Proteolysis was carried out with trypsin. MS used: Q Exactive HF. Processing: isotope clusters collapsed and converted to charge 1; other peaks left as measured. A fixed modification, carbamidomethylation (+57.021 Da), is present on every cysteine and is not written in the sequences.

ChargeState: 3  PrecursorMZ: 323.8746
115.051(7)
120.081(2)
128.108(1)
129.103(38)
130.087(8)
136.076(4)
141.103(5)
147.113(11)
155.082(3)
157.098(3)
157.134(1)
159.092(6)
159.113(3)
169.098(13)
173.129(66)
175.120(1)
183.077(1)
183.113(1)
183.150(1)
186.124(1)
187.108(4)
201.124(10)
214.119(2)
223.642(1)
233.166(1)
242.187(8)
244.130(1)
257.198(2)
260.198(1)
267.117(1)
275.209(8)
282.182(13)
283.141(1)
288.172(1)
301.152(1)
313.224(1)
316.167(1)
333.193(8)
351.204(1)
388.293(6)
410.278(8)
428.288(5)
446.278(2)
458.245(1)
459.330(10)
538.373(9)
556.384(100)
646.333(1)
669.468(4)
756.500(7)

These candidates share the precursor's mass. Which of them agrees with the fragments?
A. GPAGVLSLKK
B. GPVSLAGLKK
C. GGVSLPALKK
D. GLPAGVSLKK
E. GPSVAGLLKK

C, GGVSLPALKK.

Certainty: near certain
Fragment matches: {"b(2)": 115.051, "y(1)-H2O": 129.103, "y(1)-NH3": 130.087, "PA-CO internal": 141.103, "y(1)": 147.113, "GV internal": 157.098, "VS-CO internal": 159.113, "PA internal": 169.098, "SL-CO internal": 173.129, "SL-H2O internal": 183.113, "a(3)": 186.124, "VS internal": 187.108, "SL internal": 201.124, "b(3)": 214.119, "LK internal": 242.187, "GVS internal": 244.130, "y(2)-H2O": 257.198, "y(2)": 275.209, "LPA internal": 282.182, "b(4)-H2O": 283.141, "b(4)": 301.152, "ALK internal": 313.224, "y(3)": 388.293, "PALK internal": 410.278, "y(8)++": 428.288, "y(4)": 459.330, "y(5)": 556.384, "y(6)": 669.468, "y(7)": 756.500}